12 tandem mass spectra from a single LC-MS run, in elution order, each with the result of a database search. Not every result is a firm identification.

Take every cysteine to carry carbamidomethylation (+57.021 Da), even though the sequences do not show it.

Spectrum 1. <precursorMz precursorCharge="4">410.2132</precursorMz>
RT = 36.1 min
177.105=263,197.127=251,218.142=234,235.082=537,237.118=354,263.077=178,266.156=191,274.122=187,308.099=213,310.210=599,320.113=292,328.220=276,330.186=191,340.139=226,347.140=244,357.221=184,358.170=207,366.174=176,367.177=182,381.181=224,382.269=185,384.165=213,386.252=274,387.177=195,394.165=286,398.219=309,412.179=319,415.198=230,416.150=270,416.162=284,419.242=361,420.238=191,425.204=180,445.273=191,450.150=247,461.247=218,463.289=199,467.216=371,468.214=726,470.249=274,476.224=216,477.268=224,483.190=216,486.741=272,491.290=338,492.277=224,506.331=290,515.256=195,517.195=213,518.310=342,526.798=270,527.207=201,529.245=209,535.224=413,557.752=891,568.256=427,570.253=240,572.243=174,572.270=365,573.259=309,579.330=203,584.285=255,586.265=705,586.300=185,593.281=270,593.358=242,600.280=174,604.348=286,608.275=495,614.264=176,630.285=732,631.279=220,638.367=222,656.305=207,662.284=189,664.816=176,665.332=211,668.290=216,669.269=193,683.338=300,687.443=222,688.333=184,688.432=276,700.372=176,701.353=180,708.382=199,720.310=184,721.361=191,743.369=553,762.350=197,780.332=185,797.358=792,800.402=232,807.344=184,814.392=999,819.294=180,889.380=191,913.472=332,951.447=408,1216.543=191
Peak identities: y3 (398.219), y4 (529.245), y5 (586.265), y7 (814.392), y8 (951.447), y8^2 (476.224), y9^2 (557.752), y10^2 (608.275), y11^2 (664.816), y12^2 (721.361), b2 (197.127), b3 (310.210), b8^2 (470.249), b9^2 (526.798), y3-17 (381.181), y7-17 (797.358), y8-18^2 (467.216), y11-17^2 (656.305), b5-18 (506.331), b8-18^2 (461.247), int. ILT (328.220), int. HDI (366.174), int. LTYH (515.256)
Peptide matches: {"PVILTYHDIGMNHK": "confident, 99%"}
Mods: none
Protein's organism: Homo sapiens
Residues the ladder does not order: P1-V2, N12-K14

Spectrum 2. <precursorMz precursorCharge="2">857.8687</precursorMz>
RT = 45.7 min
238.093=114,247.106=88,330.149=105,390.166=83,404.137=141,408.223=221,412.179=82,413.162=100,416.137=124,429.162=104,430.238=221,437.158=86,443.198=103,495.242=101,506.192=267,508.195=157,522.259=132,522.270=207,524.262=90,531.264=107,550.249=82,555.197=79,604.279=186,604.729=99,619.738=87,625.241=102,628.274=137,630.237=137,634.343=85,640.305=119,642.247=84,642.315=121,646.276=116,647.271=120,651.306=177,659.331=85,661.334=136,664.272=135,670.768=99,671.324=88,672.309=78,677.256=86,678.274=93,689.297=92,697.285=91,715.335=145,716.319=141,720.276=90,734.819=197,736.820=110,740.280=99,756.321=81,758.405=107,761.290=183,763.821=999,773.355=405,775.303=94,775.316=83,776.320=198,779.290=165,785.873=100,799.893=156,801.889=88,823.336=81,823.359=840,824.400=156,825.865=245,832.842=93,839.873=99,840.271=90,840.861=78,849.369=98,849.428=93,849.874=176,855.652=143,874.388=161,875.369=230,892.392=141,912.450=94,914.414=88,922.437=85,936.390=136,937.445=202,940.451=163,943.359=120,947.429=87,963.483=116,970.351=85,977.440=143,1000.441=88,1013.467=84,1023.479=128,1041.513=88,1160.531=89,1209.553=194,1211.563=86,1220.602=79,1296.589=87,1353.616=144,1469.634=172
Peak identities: y3 (408.223), y4 (522.270), y5 (651.306), y7 (823.359), y7^2 (412.179), y9 (1023.479), y10 (1209.553), y11 (1296.589), y12 (1353.616), y13^2 (734.819), b5 (506.192), b7 (779.290), b8 (892.392), b6-64 (628.274), b7-18 (761.290), b8-18 (874.388), b10-64 (1000.441), prec-17^2 (849.369), prec-17^2 13C (849.874)
Peptide matches: {"M[Oxidation]VDGSWSIGDENFNK": "confident, 99%"}
Mods: oxidation on M1
Protein's organism: Homo sapiens
Termini: one end was not made by the enzyme
Residues the ladder does not order: M1-V2, G9-D10, F13-K15

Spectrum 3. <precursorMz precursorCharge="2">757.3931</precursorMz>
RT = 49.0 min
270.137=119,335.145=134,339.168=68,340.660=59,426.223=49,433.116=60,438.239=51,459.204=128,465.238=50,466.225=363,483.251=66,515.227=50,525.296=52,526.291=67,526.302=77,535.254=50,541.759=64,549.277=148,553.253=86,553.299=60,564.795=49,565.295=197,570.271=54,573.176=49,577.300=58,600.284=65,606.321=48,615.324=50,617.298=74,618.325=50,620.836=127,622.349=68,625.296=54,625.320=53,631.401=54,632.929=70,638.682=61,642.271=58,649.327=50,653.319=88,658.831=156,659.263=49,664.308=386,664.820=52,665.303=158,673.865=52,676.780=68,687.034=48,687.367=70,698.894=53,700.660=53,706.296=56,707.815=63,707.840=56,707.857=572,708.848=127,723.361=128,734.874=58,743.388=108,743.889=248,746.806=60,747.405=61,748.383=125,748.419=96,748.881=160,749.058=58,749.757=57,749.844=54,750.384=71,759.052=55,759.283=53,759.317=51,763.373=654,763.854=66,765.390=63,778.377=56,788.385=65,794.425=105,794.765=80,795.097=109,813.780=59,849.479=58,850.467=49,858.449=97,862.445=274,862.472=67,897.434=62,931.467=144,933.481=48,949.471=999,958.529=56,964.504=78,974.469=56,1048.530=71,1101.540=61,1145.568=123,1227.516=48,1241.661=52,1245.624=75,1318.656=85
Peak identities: y2 (335.145), y4 (549.277), y5 (664.308), y6 (763.373), y7 (862.445), y8 (949.471), y9 (1048.530), y10 (1145.568), y13^2 (707.857), b5 (466.225), b6 (565.295), b9 (850.467), y8-18 (931.467), y11-17^2 (600.284), prec-18^2 (748.383), prec-17^2 (748.881)
Peptide matches: {"VPTAN[Ammonia-loss]VSVVDLTCR": "likely, 70%"}

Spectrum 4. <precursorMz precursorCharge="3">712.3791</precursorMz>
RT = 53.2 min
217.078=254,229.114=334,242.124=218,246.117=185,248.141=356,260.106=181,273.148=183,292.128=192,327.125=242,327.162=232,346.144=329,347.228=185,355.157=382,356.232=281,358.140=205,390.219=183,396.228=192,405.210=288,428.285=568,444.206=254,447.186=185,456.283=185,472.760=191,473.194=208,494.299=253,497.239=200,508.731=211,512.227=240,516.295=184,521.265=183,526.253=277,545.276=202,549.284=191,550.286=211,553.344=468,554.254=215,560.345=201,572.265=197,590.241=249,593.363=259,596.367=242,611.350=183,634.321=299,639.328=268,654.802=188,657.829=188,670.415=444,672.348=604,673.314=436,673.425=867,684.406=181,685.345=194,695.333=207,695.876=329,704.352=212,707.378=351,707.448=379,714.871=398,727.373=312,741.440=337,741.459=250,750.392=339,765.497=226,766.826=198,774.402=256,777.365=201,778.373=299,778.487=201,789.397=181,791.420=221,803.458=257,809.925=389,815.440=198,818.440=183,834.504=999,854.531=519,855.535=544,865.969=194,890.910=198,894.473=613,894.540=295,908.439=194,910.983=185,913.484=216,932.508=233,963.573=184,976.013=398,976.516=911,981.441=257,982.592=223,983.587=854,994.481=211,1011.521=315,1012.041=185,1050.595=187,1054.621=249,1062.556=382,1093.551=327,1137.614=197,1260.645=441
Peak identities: y6 (560.345), y7 (673.425), y10 (1062.556), y12 (1260.645), y16^2 (865.969), y17^2 (894.473), y18^2 (976.013), y19^2 (1011.521), b4 (405.210), y9-18 (913.484), y14-17^2 (750.392), y18^2 13C (976.516)
Peptide matches: {"IAYGLTQKPTMEEITAAAVK": "probable, 90%"}
Mods: none
Protein's organism: Homo sapiens
Termini: one end was not made by the enzyme
Residues the ladder does not order: L5-K8, P9-T10, M11-E13, T15-K20

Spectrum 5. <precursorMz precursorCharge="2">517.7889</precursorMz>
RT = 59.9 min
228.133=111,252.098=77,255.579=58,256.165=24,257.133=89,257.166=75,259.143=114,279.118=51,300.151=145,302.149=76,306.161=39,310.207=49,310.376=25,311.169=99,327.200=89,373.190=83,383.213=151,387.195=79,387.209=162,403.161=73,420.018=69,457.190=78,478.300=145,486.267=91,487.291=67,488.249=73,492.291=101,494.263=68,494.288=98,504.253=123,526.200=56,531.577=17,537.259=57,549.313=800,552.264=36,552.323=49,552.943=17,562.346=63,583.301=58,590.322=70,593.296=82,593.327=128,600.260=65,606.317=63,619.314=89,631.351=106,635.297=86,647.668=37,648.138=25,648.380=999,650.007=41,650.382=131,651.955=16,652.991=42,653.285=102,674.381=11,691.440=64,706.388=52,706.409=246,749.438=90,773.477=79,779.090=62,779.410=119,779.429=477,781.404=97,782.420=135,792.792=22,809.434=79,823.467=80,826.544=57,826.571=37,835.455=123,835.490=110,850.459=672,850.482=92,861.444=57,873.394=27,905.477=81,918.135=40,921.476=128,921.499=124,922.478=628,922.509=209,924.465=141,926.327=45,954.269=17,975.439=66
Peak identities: y4 (492.291), y5 (549.313), y6 (648.380), y7 (779.429), y8 (850.459), y9 (921.499), b3 (256.165), b4 (387.209), b5 (486.267), y6-17 (631.351), int. GGL (228.133), int. VGGL (327.200), int. AAMV (373.190)
Peptide matches: {"LAAMVGGLFR": "confident, 99%"}
Mods: none
Protein's organism: Homo sapiens
Termini: one end was not made by the enzyme
Residues the ladder does not order: G7-R10

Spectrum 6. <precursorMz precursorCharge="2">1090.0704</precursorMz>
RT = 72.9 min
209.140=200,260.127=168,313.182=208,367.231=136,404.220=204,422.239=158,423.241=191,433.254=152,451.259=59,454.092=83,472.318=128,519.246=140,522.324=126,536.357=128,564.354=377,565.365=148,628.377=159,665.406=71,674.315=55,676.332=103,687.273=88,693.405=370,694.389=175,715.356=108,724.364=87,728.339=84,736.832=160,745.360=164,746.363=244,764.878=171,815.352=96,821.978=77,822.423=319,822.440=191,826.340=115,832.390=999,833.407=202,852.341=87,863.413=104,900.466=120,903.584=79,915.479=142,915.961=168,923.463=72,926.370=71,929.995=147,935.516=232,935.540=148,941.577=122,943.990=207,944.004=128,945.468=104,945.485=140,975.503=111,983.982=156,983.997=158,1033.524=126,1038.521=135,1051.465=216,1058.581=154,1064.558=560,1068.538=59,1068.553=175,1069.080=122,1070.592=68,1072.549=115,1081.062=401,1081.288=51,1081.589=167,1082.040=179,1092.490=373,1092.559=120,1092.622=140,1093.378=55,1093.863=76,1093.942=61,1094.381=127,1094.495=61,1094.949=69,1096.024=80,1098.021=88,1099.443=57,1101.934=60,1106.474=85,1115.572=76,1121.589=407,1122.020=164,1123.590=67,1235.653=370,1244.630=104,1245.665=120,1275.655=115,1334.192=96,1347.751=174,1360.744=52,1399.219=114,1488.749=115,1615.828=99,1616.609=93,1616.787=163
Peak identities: y3 (422.239), y5 (674.315), y6 (745.360), y7 (832.390), y8 (945.485), y9 (1058.581), y10 (1115.572), y11 (1244.630), y14 (1615.828), y16^2 (915.479), y17^2 (983.997), y18^2 (1033.524), b4 (451.259), b5 (564.354), b6 (693.405), b7 (822.440), b8 (935.516), b9 (1064.558), b10 (1121.589), b12 (1347.751), y4-18 (519.246), y6-17 (728.339), y17-17^2 (975.503), b4-18 (433.254), a5 (536.357), prec-18^2 (1081.062)
Peptide matches: {"IVHTIEEIEGLISAHDQFK": "confident, 99%"}
Mods: none
Protein's organism: Homo sapiens
Termini: one end was not made by the enzyme
Residues the ladder does not order: H15-D16, Q17-K19

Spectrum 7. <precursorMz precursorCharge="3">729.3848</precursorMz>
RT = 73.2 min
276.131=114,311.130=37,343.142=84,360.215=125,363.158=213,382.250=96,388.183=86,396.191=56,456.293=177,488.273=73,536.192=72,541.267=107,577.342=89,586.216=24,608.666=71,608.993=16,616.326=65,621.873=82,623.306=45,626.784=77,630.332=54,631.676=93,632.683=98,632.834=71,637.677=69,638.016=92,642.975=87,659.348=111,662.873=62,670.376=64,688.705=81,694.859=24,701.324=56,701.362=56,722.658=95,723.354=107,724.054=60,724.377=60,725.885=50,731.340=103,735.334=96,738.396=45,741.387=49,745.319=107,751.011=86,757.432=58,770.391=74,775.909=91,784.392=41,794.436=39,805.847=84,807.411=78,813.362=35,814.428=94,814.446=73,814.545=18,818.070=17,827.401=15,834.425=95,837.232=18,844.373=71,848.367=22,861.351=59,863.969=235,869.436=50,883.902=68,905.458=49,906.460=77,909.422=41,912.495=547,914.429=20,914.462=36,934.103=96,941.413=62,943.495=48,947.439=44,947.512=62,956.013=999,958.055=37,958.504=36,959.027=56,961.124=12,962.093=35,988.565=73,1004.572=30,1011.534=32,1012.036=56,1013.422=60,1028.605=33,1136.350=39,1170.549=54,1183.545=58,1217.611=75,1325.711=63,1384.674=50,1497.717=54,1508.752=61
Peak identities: y4 (456.293), y5 (616.326), y7 (834.425), y8 (905.458), y14^2 (814.446), y15^2 (863.969), y16^2 (912.495), y16^3 (608.666), y17^2 (956.013), y17^3 (637.677), b2 (276.131), b8 (943.495), b16^2 (914.462), y17-17^2 (947.512), y18-17^2 (1011.534), b5-18 (541.267), b11-17^2 (632.834), y17^3 13C (638.016), y18-17^2 13C (1012.036)
Peptide matches: {"FQSPVDIRPQLAAFCPALR": "confident, 99%"}
Mods: only the fixed ones
Protein's organism: Homo sapiens
Residues the ladder does not order: F1-Q2, D6-R8, P9-L11, A13-F14, A17-R19

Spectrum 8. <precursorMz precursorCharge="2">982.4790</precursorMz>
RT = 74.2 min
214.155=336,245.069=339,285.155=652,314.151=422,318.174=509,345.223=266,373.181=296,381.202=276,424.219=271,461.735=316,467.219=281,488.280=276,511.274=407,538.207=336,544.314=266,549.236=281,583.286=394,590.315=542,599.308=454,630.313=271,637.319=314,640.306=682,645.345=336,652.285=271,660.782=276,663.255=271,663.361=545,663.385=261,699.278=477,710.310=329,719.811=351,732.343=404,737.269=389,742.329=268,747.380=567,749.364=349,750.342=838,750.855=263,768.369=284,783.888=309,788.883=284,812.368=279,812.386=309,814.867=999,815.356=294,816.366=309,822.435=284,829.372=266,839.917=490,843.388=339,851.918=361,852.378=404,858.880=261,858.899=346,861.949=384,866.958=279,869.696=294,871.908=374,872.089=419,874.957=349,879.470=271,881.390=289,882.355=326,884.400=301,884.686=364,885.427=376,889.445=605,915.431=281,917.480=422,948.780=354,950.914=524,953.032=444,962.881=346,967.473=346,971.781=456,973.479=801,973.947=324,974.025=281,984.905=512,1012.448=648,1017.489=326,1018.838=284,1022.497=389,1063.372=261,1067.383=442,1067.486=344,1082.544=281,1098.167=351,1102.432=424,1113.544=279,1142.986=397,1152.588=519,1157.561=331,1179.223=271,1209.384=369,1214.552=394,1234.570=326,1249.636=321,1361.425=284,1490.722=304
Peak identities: y3 (345.223), y5 (637.319), y7 (879.470), y10 (1249.636), y14^2 (839.917), y15^2 (889.445), b3 (285.155), b6 (599.308), b8 (843.388), b10-17 (1067.486), prec-17^2 (973.479)
Peptide matches: {"GQVLNSDELQELYEGLR picked at isotope +1": "unlikely, 25%", "GQVLN[Deamidated]SDELQELYEGLR": "unlikely, 5%"}
Deamidation and a 13C precursor both add about 1 Da.

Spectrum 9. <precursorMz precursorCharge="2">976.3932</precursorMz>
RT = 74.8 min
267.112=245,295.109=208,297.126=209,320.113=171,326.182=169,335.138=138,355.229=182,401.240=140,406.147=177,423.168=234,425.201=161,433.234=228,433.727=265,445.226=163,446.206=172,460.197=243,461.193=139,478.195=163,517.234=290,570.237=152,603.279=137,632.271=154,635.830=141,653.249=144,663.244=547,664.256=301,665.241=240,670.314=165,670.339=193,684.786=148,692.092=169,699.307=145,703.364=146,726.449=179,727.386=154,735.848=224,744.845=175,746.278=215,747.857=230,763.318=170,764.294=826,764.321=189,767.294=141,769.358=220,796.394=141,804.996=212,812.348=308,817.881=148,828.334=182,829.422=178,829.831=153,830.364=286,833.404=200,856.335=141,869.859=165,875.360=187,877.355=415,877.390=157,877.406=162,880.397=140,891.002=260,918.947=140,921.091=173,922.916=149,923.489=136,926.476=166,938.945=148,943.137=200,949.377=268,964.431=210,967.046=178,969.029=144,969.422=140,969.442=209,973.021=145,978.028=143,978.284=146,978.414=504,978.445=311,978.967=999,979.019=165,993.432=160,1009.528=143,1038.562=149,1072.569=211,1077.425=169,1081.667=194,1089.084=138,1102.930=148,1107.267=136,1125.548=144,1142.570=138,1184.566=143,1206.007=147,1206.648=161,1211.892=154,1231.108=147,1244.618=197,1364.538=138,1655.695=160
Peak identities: y2 (297.126), y3 (460.197), y7 (875.360), b6 (663.244), b7 (764.294), b9 (949.377), b10 (1077.425), b13 (1364.538), b15 (1655.695), y4-18 (570.237), b7-18 (746.278)
Peptide matches: {"DMGEMVTQGQTDAQYMF": "probable, 85%"}
Mods: none
Protein's organism: Homo sapiens
Termini: one end was not made by the enzyme
Residues the ladder does not order: D1-V6, Q8-G9, T11-A13, M16-F17

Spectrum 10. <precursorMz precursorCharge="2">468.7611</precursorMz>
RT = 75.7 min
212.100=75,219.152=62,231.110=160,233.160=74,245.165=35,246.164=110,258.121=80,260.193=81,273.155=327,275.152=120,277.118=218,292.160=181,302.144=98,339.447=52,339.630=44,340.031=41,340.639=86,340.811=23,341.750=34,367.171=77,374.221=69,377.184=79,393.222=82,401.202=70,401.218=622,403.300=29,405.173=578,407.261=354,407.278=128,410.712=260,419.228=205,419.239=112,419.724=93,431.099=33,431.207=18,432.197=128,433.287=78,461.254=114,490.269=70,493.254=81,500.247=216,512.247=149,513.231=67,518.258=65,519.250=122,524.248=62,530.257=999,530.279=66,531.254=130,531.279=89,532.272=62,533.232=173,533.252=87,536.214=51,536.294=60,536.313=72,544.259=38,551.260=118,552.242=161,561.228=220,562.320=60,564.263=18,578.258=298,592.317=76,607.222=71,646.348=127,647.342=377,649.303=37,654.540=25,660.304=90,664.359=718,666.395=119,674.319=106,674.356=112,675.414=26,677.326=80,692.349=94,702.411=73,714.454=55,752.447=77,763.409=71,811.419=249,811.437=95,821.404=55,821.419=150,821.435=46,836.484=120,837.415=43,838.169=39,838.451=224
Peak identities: y2 (260.193), y3 (407.261), y4 (536.313), y5 (664.359), y6 (811.437), b2 (273.155), b3 (401.218), b4 (530.257), b5 (677.326), y5-18 (646.348), y5-17 (647.342), b4-18 (512.247), b4-17 (513.231), b5-17 (660.304), a2 (245.165), int. FQE (405.173), int. QEFI (518.258), int. FQEF (552.242)
Peptide matches: {"[Delta:H(2)C(2)]-VFQEFIK": "probable, 90%"}
Mods: an acetaldehyde adduct on the N-terminus
Protein's organism: Homo sapiens
Residues the ladder does not order: I6-K7

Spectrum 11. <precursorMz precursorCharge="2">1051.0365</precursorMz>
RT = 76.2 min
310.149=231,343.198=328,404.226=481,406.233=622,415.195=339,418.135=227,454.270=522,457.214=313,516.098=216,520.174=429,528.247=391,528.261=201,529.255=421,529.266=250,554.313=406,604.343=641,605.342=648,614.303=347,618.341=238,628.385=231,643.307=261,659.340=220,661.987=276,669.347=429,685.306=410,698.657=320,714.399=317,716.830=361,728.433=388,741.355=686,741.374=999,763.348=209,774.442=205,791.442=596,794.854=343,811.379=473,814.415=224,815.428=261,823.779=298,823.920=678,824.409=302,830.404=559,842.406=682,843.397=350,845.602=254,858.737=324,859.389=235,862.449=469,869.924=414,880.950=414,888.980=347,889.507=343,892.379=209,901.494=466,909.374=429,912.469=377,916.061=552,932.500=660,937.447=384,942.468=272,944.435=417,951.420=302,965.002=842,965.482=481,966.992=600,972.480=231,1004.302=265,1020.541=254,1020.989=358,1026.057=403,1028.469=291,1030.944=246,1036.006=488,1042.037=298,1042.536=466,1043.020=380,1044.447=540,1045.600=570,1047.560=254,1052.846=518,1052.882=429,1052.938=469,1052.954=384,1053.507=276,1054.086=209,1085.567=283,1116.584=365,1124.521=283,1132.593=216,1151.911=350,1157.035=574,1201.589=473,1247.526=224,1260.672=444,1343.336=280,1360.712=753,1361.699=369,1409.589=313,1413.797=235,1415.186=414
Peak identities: y3 (404.226), y5 (604.343), y7 (774.442), y12 (1360.712), y17^2 (965.002), b3 (310.149), b4 (457.214), b5 (528.261), b7 (741.374), b8 (842.406), b17^2 (942.468), y15-17^2 (814.415), b8-18 (824.409), prec-18^2 (1042.037), prec-17^2 (1042.536)
Peptide matches: {"TAHFANVTQIEDAVSLWAK": "confident, 99%"}
Mods: none
Protein's organism: Homo sapiens
Termini: one end was not made by the enzyme
Residues the ladder does not order: T1-A2, N6-V7, Q9-D12, A13-V14, S15-L16, A18-K19

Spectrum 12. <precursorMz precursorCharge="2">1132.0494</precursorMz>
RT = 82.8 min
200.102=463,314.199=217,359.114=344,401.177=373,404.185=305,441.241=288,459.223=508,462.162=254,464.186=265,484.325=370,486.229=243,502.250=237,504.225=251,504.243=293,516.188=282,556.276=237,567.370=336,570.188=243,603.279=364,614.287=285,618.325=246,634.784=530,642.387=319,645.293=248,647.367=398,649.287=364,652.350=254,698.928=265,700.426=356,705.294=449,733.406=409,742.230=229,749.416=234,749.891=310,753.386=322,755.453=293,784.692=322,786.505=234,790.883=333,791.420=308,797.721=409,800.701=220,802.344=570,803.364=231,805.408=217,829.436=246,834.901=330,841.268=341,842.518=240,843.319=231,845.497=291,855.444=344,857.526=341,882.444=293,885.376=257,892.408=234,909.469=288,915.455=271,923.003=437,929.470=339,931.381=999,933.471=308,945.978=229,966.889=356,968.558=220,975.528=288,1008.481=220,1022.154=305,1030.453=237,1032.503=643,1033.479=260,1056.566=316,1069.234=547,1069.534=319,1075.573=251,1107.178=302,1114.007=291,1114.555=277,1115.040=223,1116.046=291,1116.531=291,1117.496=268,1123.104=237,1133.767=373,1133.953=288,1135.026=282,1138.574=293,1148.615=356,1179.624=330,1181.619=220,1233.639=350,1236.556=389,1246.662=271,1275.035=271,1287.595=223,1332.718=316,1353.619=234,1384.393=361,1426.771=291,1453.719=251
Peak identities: y7 (845.497), y9 (1075.573), y11 (1233.639), y12 (1332.718), y19^2 (1032.503), b2 (200.102), b5 (441.241), b6 (556.276), b8 (802.344), b9 (931.381), b10 (1030.453), b11 (1117.496)
Peptide matches: {"AQLAGDDMEVSATELMNILNK": "possible, 60%"}

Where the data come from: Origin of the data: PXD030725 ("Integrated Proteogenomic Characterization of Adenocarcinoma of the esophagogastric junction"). Biological source: Homo sapiens. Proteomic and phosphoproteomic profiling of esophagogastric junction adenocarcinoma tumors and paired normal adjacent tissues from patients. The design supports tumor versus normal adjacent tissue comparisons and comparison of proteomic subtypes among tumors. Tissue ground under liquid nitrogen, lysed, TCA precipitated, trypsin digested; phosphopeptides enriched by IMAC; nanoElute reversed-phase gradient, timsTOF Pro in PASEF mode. Sample details: material: esophagogastric junction tissue. The enzyme used for digestion was trypsin.